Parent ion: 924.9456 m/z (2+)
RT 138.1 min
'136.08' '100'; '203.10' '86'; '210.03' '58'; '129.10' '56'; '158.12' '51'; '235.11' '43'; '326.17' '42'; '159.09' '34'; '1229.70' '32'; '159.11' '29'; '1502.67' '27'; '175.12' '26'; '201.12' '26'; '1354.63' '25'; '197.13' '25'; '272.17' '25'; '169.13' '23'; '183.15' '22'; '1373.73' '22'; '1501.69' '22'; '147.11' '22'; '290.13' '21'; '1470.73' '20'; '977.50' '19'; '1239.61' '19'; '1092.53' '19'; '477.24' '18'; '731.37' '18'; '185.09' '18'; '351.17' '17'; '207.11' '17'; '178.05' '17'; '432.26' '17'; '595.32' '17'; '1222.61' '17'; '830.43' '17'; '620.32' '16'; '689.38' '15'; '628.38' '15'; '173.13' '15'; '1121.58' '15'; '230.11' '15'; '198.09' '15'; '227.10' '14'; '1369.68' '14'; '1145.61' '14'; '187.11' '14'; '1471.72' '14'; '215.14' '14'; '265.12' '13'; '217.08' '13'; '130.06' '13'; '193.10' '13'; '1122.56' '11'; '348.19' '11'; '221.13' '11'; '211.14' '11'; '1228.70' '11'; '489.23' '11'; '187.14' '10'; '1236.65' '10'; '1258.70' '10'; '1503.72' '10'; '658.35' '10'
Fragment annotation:
136.08: imm(Y)
175.12: y1
207.11: a2
235.11: b2
272.17: y2
348.19: b3
477.24: b4-H2O
731.37: y7
830.43: y8
977.50: y9
1092.53: y10
1239.61: y11
1354.63: y12
1501.69: y13
Assignment: YAIFDFDFVSSEGVPR (prob. 99%)
Formula: C87H121N19O26; Calculated mass: 1847.8730 Da; Precursor error: +2.0 ppm; Share of listed intensity explained: 27%; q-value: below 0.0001; Residues the ladder does not order: Y1-A2, S10-V14

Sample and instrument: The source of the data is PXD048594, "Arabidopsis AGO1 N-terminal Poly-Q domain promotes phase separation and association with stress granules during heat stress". Taxon: Arabidopsis thaliana. Proteolysis was carried out with trypsin. The mass spectrometer used for acquisition was Q Exactive Plus.